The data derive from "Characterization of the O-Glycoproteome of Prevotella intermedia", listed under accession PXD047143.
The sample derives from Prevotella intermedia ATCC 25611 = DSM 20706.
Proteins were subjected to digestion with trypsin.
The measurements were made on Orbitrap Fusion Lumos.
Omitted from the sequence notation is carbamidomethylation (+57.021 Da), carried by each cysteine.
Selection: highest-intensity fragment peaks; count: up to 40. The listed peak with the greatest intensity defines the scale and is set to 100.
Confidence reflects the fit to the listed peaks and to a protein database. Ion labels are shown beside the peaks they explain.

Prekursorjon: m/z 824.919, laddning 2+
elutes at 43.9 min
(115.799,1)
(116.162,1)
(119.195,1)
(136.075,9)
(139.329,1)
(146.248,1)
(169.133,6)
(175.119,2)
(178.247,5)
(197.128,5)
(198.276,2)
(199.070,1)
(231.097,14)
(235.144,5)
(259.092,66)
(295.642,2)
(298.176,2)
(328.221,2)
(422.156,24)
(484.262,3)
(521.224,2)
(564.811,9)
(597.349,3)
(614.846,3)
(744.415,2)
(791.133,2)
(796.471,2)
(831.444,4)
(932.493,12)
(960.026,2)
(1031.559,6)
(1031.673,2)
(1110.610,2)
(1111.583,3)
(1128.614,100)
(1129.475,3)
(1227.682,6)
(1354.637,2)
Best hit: unassigned
Neutral mass: 1647.823 Da